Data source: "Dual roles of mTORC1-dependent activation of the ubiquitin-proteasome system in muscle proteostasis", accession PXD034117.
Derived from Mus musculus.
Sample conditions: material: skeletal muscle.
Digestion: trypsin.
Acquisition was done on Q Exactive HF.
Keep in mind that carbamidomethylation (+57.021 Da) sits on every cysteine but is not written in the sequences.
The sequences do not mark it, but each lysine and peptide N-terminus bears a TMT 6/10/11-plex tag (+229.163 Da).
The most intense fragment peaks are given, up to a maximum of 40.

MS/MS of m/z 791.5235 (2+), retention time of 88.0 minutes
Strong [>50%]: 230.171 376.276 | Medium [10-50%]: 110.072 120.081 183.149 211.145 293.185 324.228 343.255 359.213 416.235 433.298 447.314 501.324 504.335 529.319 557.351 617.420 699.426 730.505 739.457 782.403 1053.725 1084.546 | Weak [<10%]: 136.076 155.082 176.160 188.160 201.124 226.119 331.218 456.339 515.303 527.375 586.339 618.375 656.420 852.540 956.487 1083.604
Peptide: EGIPLIILAGK
Chance of being right: 99%
Elemental formula: C69[13C]8H134N14[15N]2O18; Monoisotopic mass: 1581.0271 Da; Error: +3.4 ppm; Bond coverage: 9 of 10; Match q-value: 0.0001; From protein: Iron-responsive element-binding protein 2 (Ireb2, Q811J3); Taxon: Mus musculus; Measured neutral mass: 1581.032 Da; Residues whose order the peaks leave open: P4-L5
Peak annotations: 230.171 cleaved tag, 376.276 y1, 416.235 b2, 501.324 a3, 529.319 b3, 433.298 y2, 324.228 int IPL, 504.335 y3, 617.420 y4, 359.213 b1, 739.457 b5, 730.505 y5, 1053.725 y8, 852.540 b6, 331.218 a1